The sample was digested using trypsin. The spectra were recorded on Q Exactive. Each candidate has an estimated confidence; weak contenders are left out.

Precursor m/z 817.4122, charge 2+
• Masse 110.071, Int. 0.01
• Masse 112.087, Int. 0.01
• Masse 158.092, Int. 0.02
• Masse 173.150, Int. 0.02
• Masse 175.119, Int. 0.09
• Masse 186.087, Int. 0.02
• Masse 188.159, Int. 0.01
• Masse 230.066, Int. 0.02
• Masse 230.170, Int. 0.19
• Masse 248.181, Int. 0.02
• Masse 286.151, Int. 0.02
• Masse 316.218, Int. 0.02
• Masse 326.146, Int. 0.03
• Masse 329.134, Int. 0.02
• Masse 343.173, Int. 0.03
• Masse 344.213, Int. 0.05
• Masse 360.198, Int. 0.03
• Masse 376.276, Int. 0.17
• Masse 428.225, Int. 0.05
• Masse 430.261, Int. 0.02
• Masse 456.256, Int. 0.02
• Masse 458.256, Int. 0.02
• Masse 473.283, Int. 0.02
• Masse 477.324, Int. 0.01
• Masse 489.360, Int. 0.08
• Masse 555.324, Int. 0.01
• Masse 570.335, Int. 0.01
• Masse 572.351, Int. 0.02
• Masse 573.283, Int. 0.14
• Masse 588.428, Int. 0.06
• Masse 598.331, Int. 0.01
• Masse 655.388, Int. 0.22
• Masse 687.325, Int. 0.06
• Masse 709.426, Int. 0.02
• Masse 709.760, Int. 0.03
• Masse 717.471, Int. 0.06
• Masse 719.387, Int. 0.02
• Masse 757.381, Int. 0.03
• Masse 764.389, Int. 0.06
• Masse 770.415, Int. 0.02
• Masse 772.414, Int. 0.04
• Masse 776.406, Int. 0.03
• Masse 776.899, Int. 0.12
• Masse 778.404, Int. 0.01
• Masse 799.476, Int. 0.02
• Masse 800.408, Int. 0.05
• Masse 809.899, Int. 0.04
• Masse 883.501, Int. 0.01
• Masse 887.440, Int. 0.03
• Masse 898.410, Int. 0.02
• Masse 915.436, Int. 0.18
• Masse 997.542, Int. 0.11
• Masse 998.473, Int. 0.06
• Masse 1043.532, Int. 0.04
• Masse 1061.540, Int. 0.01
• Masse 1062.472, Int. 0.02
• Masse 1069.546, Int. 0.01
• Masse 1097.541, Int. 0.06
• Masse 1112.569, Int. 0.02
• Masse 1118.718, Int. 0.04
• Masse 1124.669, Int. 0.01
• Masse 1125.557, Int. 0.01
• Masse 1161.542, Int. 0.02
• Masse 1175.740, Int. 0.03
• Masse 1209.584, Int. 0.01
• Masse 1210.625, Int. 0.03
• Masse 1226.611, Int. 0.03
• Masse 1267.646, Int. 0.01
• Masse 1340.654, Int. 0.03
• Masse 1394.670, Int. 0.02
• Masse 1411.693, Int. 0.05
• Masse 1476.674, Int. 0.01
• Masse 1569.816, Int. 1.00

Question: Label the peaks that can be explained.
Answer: y1+ +R at 175.119, y3+ +GQ at 360.198, y4+ +I at 473.283, y5+ +V at 572.351, y6+ +M[+15.9949] at 719.387, y9+ +NID at 1061.540, b1+ +[+229.1629]-N at 344.213, b2+ +N at 458.256, b3+ +D at 573.283, b4+ +N at 687.325, b5+ +I at 800.408, b6+ +D at 915.436, b7+ +M[+15.9949] at 1062.472, b8+ +V at 1161.542, y1-NH3+ at 158.092, y2-NH3+ at 286.151, y3-NH3+ at 343.173, y4-NH3+ at 456.256, y5-NH3+ at 555.324, y6-CH4SO+ at 655.388, y7-CH4SO+ at 770.415, y8-CH4SO+ at 883.501, y9-CH4SO+ at 997.542, y9-H2O+ at 1043.532, y10-CH4SO+ at 1112.569, y11-CH4SO+ at 1226.611, b6-NH3+ at 898.410, b7-CH4SO+ at 998.473, b8-CH4SO+ at 1097.541, b9-CH4SO+ at 1210.625, b10-CH4SO+ at 1267.646, a1+ at 316.218, a2+ at 430.261, a5+ at 772.414, a6+ at 887.440, immonium R-NH3 at 112.087, intact tag at 230.170

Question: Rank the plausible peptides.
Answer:
#1 [+229.1629]-NNDNIDM[+15.9949]VIGQR, confident

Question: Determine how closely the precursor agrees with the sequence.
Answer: Since the calculated m/z is 817.4119, the error works out to +0.4 ppm.

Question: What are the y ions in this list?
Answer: y1, y3, y4, y5, y6 and y9.